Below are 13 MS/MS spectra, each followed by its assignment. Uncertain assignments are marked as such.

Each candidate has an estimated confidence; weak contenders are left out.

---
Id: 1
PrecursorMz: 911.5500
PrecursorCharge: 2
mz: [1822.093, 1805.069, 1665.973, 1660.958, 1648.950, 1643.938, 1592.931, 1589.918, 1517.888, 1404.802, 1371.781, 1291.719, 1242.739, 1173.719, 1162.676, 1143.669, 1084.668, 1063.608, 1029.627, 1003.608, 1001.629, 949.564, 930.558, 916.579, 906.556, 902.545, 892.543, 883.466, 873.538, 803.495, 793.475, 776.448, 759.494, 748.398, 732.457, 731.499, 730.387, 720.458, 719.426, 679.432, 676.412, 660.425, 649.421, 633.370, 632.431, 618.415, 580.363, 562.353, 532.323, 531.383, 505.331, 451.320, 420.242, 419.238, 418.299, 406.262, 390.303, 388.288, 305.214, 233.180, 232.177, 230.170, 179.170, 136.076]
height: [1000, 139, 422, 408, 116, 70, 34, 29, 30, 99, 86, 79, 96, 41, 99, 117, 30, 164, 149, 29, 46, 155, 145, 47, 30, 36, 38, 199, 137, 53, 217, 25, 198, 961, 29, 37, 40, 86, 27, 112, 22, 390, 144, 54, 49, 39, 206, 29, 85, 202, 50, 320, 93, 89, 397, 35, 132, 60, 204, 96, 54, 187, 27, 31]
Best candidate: (tmtpro)-LIEVNGVNVEK(tmtpro) (confidence 75%)
Fragment ions:
305.214 tag ion
390.303 a1
418.299 b1
451.320 y1
531.383 b2
562.353 y2-H2O
580.363 y2
632.431 a3
660.425 b3
679.432 y3
731.499 a4
759.494 b4
776.448 y4-NH3
793.475 y4
873.538 b5
892.543 y5
902.545 precursor-H2O(2+)
930.558 b6
949.564 y6
1001.629 a7
1029.627 b7
1063.608 y7
1143.669 b8
1162.676 y8
1242.739 b9
1291.719 y9
1371.781 b10
1404.802 y10
1822.093 precursor

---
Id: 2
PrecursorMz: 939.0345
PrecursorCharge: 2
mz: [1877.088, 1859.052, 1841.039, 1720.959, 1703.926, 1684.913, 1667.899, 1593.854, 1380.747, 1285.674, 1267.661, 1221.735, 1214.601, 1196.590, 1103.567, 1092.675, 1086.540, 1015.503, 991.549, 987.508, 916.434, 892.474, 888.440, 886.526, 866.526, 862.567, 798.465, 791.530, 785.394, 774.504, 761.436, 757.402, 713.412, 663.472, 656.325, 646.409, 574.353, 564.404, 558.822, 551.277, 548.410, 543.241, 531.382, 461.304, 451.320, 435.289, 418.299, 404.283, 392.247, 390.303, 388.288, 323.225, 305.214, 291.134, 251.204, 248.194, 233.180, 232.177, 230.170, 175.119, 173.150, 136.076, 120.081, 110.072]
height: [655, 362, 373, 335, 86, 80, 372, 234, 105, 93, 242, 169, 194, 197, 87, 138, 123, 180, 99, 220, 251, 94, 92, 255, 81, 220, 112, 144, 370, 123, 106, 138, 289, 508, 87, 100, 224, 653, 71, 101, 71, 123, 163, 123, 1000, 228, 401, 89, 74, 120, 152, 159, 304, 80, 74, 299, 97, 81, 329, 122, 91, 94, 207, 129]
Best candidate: (tmtpro)-LIDDMVAQVLK(tmtpro) with an aluminium ion in place of three protons (+23.958 Da); the site is not settled (confidence 90%)
Fragment ions:
305.214 tag ion
390.303 a1
418.299 b1
451.320 y1
531.382 b2
564.404 y2
646.409 b3
663.472 y3
757.402 a4
774.504 y4-NH3
785.394 b4
791.530 y4
862.567 y5
888.440 a5
916.434 b5
987.508 a6
1015.503 b6
1086.540 b7
1092.675 y7
1196.590 b8-H2O
1214.601 b8

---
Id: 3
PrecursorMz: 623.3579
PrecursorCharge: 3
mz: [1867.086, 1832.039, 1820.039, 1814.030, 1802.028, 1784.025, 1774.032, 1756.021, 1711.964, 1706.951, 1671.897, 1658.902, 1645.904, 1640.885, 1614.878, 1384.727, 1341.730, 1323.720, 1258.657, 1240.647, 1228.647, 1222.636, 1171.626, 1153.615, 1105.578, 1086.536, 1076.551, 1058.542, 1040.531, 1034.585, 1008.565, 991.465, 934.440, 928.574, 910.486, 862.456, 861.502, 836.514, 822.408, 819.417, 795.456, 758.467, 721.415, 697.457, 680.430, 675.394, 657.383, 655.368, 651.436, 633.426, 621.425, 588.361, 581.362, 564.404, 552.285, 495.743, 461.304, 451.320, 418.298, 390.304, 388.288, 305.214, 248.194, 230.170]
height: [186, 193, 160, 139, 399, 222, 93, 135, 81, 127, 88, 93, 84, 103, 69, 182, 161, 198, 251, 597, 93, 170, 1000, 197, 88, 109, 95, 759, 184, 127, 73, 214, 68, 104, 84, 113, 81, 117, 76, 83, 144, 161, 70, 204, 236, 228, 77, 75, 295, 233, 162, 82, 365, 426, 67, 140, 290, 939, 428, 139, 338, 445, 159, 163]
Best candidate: (tmtpro)-IYVDDGLISLK(tmtpro) and an aluminium ion in place of three protons (+23.958 Da), position not fixed by the fragments (confidence 90%)
Fragment ions:
305.214 tag ion
390.304 a1
418.298 b1
451.320 y1
564.404 y2
581.362 b2
633.426 y3-H2O
651.436 y3
680.430 b3
795.456 b4
934.440 b5
991.465 b6
1086.536 b7-H2O

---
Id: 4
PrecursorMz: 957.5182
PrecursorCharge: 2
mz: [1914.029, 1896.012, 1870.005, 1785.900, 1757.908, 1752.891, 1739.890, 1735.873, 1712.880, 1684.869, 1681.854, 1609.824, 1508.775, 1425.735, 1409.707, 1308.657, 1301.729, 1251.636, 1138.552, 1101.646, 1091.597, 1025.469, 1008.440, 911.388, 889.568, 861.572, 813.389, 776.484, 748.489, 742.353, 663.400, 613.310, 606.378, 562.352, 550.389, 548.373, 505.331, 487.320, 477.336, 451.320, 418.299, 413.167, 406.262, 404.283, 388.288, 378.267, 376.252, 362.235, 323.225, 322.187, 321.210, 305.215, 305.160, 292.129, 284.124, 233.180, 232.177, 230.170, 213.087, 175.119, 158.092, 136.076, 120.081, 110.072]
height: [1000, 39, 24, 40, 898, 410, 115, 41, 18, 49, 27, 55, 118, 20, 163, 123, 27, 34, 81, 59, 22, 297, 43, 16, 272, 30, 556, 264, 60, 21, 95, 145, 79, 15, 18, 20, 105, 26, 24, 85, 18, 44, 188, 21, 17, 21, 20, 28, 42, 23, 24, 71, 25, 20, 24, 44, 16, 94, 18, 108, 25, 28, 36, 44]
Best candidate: (tmtpro)-TVTGLIPDAEYQFR (confidence 99%)
Fragment ions:
120.081 immonium F
136.076 immonium Y
158.092 y1-NH3
175.119 y1
213.087 int PD
284.124 int PDA
292.129 int YQ
305.160 y2-NH3
305.215 tag ion
322.187 y2
378.267 a1
406.262 b1
413.167 int PDAE
477.336 a2
487.320 b2-H2O
505.331 b2
606.378 b3
613.310 y4
663.400 b4
742.353 y5
748.489 a5
776.484 b5
813.389 y6
861.572 a6
889.568 b6
911.388 y7-NH3
1008.440 y8-NH3
1025.469 y8
1101.646 b8
1138.552 y9
1251.636 y10
1301.729 b10
1308.657 y11
1409.707 y12
1508.775 y13
1914.029 precursor

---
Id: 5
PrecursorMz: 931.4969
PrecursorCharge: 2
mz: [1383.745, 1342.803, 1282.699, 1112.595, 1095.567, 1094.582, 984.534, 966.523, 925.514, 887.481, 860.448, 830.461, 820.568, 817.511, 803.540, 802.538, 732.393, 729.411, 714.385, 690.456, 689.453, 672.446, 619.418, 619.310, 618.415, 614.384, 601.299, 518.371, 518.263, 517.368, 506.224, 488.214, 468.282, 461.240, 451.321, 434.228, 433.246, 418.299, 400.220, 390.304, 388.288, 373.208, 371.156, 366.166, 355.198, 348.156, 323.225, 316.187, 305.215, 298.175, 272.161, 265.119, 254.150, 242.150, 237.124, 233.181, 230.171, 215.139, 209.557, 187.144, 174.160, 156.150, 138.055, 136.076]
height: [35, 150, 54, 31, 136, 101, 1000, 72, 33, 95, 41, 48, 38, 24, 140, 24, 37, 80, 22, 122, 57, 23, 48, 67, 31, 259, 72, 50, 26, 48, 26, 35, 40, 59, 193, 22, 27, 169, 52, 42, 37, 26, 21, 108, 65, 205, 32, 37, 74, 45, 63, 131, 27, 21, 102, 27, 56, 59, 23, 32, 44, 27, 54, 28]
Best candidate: TYTITGLQPGTDYK(tmtpro) (confidence 99%)
Fragment ions:
136.076 immonium Y
187.144 int TI-CO
215.139 int TI
237.124 a2
242.150 int LQ
254.150 int ITG-H2O
265.119 b2
272.161 int ITG
298.175 int TIT-H2O
305.215 tag ion
316.187 int TIT
348.156 b3-H2O
366.166 b3
371.156 int PGTD
373.208 int TITG
400.220 int TGLQ
451.321 y1
461.240 b4-H2O
614.384 y2
619.310 b6-H2O
729.411 y3
732.393 b7-H2O
830.461 y4
860.448 b8-H2O
887.481 y5
966.523 y6-H2O
984.534 y6
1094.582 y7-H2O
1095.567 y7-NH3
1112.595 y7
1282.699 y9
1383.745 y10

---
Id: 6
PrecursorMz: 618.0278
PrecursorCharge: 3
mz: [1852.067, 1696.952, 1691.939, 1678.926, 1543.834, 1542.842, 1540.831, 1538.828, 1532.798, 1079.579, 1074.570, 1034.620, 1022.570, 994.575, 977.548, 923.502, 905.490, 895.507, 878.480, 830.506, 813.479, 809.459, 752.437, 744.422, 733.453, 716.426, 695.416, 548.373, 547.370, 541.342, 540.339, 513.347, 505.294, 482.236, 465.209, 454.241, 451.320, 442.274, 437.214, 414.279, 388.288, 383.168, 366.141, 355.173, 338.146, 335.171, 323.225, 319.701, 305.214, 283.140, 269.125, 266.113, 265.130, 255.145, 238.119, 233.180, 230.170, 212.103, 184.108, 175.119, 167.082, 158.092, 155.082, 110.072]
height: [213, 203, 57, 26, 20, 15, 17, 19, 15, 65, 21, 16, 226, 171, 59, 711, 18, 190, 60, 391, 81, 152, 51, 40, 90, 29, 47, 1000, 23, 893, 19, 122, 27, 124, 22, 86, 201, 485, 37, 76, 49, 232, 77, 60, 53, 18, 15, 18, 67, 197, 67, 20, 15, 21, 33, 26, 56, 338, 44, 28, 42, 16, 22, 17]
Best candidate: (tmtpro)-HVPGGGNVPNAPK(tmtpro) (confidence 99%)
Fragment ions:
110.072 immonium H
155.082 int PG
184.108 int PN-CO
212.103 int PN
269.125 int PGGG
283.140 int PNA
305.214 tag ion
319.701 b3(2+)
383.168 int PGGGN
414.279 a1
442.274 b1
451.320 y1
482.236 int PGGGNV
513.347 a2
541.342 b2
548.373 y2
695.416 b4
716.426 y4-NH3
733.453 y4
752.437 b5
809.459 b6
813.479 y5-NH3
830.506 y5
895.507 a7
905.490 b7-H2O
923.502 b7
994.575 a8
1022.570 b8
1852.067 precursor

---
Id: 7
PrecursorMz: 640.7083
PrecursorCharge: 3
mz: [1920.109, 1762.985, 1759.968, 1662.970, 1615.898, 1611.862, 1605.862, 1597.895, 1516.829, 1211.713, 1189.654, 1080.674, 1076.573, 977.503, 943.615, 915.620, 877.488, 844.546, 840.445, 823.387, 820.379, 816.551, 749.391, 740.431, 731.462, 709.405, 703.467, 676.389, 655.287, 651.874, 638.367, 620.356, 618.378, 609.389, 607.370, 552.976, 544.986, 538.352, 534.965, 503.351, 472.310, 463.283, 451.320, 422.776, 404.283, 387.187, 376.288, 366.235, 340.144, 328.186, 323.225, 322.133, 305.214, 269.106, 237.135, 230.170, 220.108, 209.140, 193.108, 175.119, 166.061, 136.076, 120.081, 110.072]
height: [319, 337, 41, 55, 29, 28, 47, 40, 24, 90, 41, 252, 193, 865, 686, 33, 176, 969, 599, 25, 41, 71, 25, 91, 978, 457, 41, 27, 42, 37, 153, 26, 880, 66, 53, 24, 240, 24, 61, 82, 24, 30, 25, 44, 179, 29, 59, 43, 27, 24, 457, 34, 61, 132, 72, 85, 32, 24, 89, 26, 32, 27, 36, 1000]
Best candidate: no peptide assigned

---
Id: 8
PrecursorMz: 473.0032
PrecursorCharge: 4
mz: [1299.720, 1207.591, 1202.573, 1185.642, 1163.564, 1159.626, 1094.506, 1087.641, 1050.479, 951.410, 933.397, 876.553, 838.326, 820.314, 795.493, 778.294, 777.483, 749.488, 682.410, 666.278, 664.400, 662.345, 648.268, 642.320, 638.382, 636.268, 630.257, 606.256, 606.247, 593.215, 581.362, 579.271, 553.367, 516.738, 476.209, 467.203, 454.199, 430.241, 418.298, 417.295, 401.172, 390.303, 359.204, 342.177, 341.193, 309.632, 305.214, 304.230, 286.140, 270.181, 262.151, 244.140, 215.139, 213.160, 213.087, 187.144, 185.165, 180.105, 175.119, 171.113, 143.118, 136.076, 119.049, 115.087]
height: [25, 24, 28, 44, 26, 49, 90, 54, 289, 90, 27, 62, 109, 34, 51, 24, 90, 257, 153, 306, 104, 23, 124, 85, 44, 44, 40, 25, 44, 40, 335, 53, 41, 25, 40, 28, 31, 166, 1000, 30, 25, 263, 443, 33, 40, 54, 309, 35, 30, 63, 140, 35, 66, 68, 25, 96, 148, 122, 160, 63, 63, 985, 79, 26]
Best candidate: (tmtpro)-LYTLVLTDPDAPSR with an aluminium ion in place of three protons (+23.958 Da) (unlocalised) (confidence 90%)
Fragment ions:
136.076 immonium Y
175.119 y1
180.105 y3(2+)
185.165 int LV-CO
187.144 int TL-CO
213.087 int DP
213.160 int LV
215.139 int TL
244.140 y2-H2O
262.151 y2
305.214 tag ion
341.193 y3-H2O
342.177 y3-NH3
359.204 y3
390.303 a1
418.298 b1
430.241 y4
553.367 a2
581.362 b2
648.268 y6-H2O
664.400 b3-H2O
666.278 y6
682.410 b3
777.483 b4-H2O
795.493 b4
876.553 b5-H2O
1094.506 y10
1207.591 y11

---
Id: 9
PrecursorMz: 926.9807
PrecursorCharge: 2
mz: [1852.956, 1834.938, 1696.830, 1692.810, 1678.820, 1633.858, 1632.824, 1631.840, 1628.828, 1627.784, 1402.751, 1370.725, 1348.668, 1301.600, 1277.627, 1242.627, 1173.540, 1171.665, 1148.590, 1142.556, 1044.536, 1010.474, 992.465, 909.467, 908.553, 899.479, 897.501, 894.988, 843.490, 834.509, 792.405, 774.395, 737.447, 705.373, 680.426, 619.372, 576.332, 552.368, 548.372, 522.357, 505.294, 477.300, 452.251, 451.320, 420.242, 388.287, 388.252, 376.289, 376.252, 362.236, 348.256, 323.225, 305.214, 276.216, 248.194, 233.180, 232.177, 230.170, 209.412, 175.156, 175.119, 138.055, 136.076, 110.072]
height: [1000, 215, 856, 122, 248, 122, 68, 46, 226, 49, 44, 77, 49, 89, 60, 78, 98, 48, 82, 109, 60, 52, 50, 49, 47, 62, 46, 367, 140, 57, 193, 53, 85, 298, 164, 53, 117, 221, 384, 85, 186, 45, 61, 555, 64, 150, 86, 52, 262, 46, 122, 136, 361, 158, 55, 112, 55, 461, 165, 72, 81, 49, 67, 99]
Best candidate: (tmtpro)-AEAESW(diox)YQTK(tmtpro) (confidence 90%)
Fragment ions:
136.076 immonium Y
305.214 tag ion
348.256 a1
376.252 b1
451.320 y1
477.300 a2
505.294 b2
552.368 y2
576.332 b3
680.426 y3
705.373 b4
774.395 b5-H2O
792.405 b5
843.490 y4
992.465 b6-H2O
1010.474 b6
1044.536 y5-NH3
1148.590 y6
1173.540 b7
1277.627 y7
1301.600 b8
1348.668 y8
1852.956 precursor

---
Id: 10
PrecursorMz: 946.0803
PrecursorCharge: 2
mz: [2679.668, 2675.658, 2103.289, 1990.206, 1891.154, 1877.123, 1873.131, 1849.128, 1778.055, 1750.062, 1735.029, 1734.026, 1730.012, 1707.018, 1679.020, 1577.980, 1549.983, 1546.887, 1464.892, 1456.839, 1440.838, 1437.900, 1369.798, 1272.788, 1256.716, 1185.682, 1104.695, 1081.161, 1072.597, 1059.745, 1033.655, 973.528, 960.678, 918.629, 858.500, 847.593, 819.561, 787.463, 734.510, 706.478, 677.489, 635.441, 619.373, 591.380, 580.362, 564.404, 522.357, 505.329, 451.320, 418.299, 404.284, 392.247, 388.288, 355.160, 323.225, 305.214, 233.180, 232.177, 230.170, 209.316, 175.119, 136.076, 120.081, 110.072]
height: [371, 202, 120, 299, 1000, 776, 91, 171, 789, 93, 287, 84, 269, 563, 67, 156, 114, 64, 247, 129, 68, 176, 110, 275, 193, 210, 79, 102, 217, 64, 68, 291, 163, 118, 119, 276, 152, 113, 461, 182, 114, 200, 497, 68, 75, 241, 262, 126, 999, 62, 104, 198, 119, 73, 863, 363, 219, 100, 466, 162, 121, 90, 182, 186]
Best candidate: (tmtpro)-SLNPAADVLALAK(tmtpro) (confidence 99%)
Fragment ions:
305.214 tag ion
355.160 int PAAD
392.247 b1
451.320 y1
505.329 b2
522.357 y2
591.380 a3
619.373 b3
635.441 y3
706.478 y4
787.463 b5
819.561 y5
858.500 b6
918.629 y6
973.528 b7
1033.655 y7
1072.597 b8
1104.695 y8
1185.682 b9
1256.716 b10
1272.788 y10
1369.798 b11
1440.838 b12
1891.154 precursor

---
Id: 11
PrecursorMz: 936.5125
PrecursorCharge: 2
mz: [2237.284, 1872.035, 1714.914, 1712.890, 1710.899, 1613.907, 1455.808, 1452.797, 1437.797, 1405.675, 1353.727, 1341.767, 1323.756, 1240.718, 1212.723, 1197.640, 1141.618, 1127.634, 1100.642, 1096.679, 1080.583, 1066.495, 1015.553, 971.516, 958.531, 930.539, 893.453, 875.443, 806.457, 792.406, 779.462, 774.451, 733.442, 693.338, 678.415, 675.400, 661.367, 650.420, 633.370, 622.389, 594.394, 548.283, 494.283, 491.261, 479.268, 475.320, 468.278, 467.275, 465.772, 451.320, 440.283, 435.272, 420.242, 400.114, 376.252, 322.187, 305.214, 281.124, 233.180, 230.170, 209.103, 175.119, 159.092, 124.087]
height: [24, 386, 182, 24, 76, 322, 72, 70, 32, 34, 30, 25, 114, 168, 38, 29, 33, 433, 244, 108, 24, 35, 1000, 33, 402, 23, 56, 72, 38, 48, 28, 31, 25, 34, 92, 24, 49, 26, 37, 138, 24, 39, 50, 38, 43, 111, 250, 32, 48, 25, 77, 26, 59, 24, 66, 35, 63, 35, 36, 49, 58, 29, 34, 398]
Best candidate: unidentified

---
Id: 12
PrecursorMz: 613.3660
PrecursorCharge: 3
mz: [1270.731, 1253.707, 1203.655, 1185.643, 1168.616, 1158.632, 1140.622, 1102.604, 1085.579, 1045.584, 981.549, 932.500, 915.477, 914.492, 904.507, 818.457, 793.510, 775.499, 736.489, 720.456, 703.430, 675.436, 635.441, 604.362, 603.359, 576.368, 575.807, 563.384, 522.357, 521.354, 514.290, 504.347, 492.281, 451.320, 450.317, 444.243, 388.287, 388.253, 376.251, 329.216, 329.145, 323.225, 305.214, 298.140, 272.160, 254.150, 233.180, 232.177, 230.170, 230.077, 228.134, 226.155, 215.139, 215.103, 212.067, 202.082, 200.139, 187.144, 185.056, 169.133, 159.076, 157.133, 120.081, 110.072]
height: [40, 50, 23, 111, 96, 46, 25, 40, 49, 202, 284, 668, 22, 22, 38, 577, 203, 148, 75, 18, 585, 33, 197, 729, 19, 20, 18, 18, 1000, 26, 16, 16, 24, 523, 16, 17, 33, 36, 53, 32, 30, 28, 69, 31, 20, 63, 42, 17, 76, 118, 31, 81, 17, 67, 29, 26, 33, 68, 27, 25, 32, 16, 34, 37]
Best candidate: (tmtpro)-ADLVN(deam)NLGTIAK(tmtpro) (confidence 98%)
Fragment ions:
159.076 int GT
187.144 int TI-CO
200.139 int NL-CO
202.082 int N(deam)N-CO
215.103 int VN(deam)
215.139 int TI
228.134 int NL
230.077 int N(deam)N
254.150 int LGT-H2O
272.160 int LGT
305.214 tag ion
329.145 int VN(deam)N
376.251 b1
388.253 y5-H2O(2+)
451.320 y1
504.347 y2-H2O
522.357 y2
576.368 a3
604.362 b3
635.441 y3
675.436 a4
703.430 b4
736.489 y4
775.499 y5-H2O
793.510 y5
818.457 b5
904.507 a6
914.492 b6-H2O
915.477 b6-NH3
932.500 b6
1045.584 b7
1085.579 b8-NH3
1102.604 b8
1185.643 b9-H2O
1203.655 b9

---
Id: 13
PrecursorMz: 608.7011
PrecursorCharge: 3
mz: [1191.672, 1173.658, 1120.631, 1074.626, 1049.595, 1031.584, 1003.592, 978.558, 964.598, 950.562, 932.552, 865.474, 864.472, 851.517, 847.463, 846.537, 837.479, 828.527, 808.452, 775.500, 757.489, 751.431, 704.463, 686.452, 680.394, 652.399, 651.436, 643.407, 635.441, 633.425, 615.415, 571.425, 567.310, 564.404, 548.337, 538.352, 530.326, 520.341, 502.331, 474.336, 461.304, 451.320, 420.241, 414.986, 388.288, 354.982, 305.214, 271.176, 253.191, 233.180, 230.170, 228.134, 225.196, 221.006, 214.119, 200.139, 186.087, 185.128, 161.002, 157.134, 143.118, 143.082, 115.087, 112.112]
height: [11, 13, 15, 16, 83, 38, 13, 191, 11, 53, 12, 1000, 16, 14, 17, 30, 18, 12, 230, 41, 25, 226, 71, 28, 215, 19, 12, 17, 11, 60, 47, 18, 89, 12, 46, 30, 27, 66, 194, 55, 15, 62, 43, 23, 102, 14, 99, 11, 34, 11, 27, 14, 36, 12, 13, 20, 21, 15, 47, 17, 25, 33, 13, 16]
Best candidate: (tmtpro)-DFLAGGIAAAIS(-h2o)K(tmtpro) (confidence 90%)
Fragment ions:
115.087 int AA-CO
143.082 int AA
157.134 int LA-CO
185.128 int LA
186.087 int AGG
214.119 int AAA
228.134 int GGI
305.214 tag ion
420.241 b1
451.320 y1
502.331 y2-H2O
520.341 y2
567.310 b2
615.415 y3-H2O
633.425 y3
652.399 a3
680.394 b3
686.452 y4-H2O
704.463 y4
751.431 b4
757.489 y5-H2O
775.500 y5
808.452 b5
828.527 y6-H2O
837.479 a6
846.537 y6
847.463 b6-H2O
865.474 b6
950.562 a7
978.558 b7
1031.584 b8-H2O
1049.595 b8
1120.631 b9
1173.658 b10-H2O
1191.672 b10

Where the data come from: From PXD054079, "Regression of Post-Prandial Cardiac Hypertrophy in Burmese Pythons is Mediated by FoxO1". The sample under study is from Python bivittatus. The protein sample was treated with trypsin for digestion. Tandem mass spectra were obtained on Q Exactive HF-X. Fragments with a clear isotope pattern were recalculated as singly charged ions.